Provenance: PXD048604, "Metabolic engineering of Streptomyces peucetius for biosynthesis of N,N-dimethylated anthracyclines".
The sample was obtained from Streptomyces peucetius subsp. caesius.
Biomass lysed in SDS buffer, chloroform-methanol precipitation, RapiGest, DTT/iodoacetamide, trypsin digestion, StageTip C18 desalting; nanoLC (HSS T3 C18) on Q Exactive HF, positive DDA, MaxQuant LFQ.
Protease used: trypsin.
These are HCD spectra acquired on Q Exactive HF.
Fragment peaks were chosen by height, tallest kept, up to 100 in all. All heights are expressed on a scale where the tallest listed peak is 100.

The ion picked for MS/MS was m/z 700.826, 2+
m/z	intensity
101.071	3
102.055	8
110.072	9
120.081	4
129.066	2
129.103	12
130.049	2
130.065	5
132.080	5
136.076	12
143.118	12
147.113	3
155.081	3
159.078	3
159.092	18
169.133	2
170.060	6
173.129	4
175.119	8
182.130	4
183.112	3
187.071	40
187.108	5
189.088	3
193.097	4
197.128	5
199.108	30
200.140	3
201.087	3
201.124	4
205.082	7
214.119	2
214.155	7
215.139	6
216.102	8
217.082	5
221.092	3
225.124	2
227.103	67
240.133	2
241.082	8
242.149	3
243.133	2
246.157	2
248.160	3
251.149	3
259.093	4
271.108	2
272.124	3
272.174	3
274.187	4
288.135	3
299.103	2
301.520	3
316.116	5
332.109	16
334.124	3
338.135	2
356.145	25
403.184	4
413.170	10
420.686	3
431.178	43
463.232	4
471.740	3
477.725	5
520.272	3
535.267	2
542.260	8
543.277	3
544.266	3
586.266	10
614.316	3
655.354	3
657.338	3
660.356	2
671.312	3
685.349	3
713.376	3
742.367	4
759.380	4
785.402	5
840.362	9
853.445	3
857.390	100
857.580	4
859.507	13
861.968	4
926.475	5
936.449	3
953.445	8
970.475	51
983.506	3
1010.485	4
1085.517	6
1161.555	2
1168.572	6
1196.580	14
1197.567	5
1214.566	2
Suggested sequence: WENRVGDLPEEG
Match confidence: very strong, 99%
PTMs: none | Cleavages seen: 9 of 11 | Neutral mass: 1399.637 Da
Marked peaks:
ion	m/z
Imm-E	102.055
Imm-W	159.092
y2-H2O	187.071
PE-CO internal	199.108
y2	205.082
PE internal	227.103
EE-H2O internal	241.082
EE internal	259.093
VGD internal	272.124
a2	288.135
y3-H2O	316.116
y3	334.124
PEE-H2O internal	338.135
PEE internal	356.145
y4-H2O	413.170
b7-NH3^2	420.686
y4	431.178
y9-NH3^2	477.725
y5	544.266
b4	586.266
b5	685.349
b6	742.367
b7-NH3	840.362
b7	857.390
b8-NH3	953.445
b8	970.475
y10	1085.517
a10	1168.572
b10	1196.580
y11	1214.566